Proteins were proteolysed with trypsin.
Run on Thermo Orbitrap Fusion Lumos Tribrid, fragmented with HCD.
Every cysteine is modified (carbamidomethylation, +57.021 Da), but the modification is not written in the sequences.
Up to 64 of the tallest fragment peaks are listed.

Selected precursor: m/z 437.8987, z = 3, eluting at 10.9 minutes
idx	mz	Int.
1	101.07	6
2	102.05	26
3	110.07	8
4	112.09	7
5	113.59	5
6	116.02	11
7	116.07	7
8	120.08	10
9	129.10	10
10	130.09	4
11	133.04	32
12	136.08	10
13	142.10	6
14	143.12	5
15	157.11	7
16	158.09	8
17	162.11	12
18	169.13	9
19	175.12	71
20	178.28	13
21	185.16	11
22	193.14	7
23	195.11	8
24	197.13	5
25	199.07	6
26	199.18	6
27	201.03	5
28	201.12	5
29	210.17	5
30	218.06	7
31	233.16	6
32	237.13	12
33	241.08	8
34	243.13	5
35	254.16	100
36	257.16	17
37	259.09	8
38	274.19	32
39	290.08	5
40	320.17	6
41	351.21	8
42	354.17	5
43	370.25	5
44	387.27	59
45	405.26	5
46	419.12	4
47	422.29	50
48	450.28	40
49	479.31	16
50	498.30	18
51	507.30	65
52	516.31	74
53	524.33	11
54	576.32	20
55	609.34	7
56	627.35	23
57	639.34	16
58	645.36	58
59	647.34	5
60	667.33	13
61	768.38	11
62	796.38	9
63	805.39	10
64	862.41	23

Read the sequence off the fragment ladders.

A precursor at m/z 437.8987 with charge 3+ means a neutral mass of 1310.674 Da.

Here is the y series, read from the C-terminus and starting from water plus a proton (19.018):
y1 175.12: +156.10 = R
y2 274.19: +99.07 = V
y3 387.27: +113.08 = L/I
y4 516.31: +129.04 = E
y5 645.36: +129.05 = E
y6 805.39: +160.03 = C(+57.02)
y7 862.41: +57.02 = G
Step from the last y ion to MH+: 449.27 = an unassigned stretch

b series | from N-terminus | start H+ (1.007):
b2 254.16: +253.15 = possibly P + R
b3 351.21: +97.05 = P
b4 450.28: +99.07 = V
b5 507.30: +57.02 = G
b6 667.33: +160.03 = C(+57.02)
b7 796.38: +129.05 = E

Partial sequence: <253.15>PVGCEELVR. Each L may be isoleucine.

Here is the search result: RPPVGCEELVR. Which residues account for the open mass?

253.15: RP, 253.154 by calculation
The peptide's calculated mass is 1310.677 Da.

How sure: 99%
What each peak is: [(102.05, "imm(E)"), (112.09, "imm(R-NH3)"), (133.04, "imm(C(cam))"), (157.11, "y(1)-H2O"), (158.09, "y(1)-NH3"), (169.13, "PV-CO internal"), (175.12, "y(1)"), (195.11, "PP internal"), (197.13, "PV internal"), (218.06, "GC internal"), (237.13, "b(2)-NH3"), (241.08, "EE-H2O internal"), (243.13, "EL internal"), (254.16, "b(2)"), (257.16, "y(2)-NH3"), (259.09, "EE internal"), (274.19, "y(2)"), (290.08, "CE internal"), (351.21, "b(3)"), (370.25, "y(3)-NH3"), (387.27, "y(3)"), (419.12, "CEE internal"), (422.29, "a(4)"), (450.28, "b(4)"), (479.31, "a(5)"), (498.30, "y(4)-H2O"), (507.30, "b(5)"), (516.31, "y(4)"), (627.35, "y(5)-H2O"), (639.34, "a(6)"), (645.36, "y(5)"), (667.33, "b(6)"), (768.38, "a(7)"), (796.38, "b(7)"), (805.39, "y(6)"), (862.41, "y(7)")]